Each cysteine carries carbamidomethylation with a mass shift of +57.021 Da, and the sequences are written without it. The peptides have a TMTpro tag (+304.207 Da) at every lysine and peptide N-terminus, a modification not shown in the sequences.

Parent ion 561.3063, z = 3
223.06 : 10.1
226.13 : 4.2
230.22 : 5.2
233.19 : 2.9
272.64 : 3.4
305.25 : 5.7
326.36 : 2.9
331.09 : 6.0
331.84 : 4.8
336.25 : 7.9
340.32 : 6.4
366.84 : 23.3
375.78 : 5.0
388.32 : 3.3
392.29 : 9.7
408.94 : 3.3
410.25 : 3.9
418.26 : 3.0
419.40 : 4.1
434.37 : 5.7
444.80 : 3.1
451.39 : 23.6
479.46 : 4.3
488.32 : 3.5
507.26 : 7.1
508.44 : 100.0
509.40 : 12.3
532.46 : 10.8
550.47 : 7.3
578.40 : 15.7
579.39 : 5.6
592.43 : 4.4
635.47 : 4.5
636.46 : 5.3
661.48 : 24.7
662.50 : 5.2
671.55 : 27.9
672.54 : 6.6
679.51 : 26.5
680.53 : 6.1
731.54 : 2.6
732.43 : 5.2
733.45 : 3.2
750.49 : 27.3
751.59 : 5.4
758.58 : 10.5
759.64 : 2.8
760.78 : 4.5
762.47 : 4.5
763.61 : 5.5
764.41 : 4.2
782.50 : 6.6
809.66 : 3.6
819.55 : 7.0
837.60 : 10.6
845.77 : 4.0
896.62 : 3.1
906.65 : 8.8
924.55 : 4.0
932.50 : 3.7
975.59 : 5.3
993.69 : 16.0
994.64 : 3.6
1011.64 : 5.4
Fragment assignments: 451.39 is y1, 508.44 is y2, 671.55 is y3, 758.58 is y4, 932.50 is y6, 392.29 is b1, 578.40 is b2, 679.51 is b3, 750.49 is b4, 837.60 is b5, 924.55 is b6, 1011.64 is b7, 434.37 is y1-NH3, 661.48 is b3-H2O, 819.55 is b5-H2O, 906.65 is b6-H2O, 993.69 is b7-H2O, 550.47 is a2, 509.40 is y2 13C, 579.39 is b2 13C, 662.50 is b3-H2O 13C, 672.54 is y3 13C, 680.53 is b3 13C, 751.59 is b4 13C, 759.64 is y4 13C, 994.64 is b7-H2O 13C
Plausible peptides:
- SWTASSSYGK (confidence 99%)
Modified residues: only the fixed ones
Monoisotopic mass: 1680.8968 Da
Error: +0.1 ppm
Matched intensity: 66%
Bonds covered: 9 of 9
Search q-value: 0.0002
Protein: Lysyl oxidase homolog 2 (LOXL2, Q9Y4K0)
Location: 107-116
Precursor neutral mass: 1680.897 Da
Order taken from the database: none

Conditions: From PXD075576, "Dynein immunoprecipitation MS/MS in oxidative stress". Origin (species): Homo sapiens. The digestion used trypsin. Recorded with HCD fragmentation (instrument: Orbitrap Eclipse). Fragment tolerance: 0.5 m/z.